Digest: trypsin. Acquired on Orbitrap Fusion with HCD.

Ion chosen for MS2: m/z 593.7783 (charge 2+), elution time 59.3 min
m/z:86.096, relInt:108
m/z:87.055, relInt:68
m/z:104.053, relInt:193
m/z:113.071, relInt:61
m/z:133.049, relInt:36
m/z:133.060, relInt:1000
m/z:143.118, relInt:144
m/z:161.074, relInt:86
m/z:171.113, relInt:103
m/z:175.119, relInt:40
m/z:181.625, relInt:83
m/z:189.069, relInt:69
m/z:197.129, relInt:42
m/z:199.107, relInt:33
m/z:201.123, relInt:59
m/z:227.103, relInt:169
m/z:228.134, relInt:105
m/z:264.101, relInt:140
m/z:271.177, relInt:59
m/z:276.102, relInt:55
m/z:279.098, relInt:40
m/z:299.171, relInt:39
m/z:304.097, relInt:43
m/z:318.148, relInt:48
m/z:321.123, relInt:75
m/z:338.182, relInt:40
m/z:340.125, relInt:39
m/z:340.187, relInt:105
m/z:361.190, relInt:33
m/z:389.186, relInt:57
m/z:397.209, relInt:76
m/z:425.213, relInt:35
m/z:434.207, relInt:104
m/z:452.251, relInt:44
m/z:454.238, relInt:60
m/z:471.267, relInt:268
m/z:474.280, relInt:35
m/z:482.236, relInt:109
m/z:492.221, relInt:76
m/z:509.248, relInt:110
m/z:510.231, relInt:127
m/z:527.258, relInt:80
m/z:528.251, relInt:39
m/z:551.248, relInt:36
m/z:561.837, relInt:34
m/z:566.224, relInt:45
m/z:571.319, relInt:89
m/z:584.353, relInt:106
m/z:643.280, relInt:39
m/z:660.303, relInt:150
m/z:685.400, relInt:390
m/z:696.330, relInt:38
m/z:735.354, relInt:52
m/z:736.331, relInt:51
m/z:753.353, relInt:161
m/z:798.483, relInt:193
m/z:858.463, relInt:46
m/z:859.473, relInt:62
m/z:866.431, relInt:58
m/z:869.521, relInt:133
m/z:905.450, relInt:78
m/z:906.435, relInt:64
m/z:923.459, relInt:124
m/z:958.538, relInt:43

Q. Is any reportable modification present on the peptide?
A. Negative.

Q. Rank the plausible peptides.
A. GLGAGGNPEIGMN (near certain)

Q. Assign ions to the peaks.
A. 133.060 -> y1, 104.053 -> imm. M, 227.103 -> internal PE, 753.353 -> b9, 660.303 -> y6, 143.118 -> a2, 264.101 -> y2, 510.231 -> b7-NH3, 923.459 -> b11, 509.248 -> b7-H2O, 86.096 -> imm. L/I, 228.134 -> b3, 340.187 -> internal PEI, 434.207 -> y4, 171.113 -> b2, 161.074 -> internal GM-CO, 527.258 -> b7, 905.450 -> b11-H2O, 397.209 -> internal PEIG, 321.123 -> y3, 189.069 -> internal GM, 87.055 -> imm. N, 906.435 -> b11-NH3, 271.177 -> a4, 866.431 -> b10, 736.331 -> b9-NH3, 304.097 -> y3-NH3, 338.182 -> b5-H2O, 643.280 -> y6-NH3, 299.171 -> b4, 528.251 -> internal PEIGM, 199.107 -> internal PE-CO

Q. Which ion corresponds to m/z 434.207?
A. That peak, m/z 434.207, is y4: the last 4 residues (IGMN), charge 1+.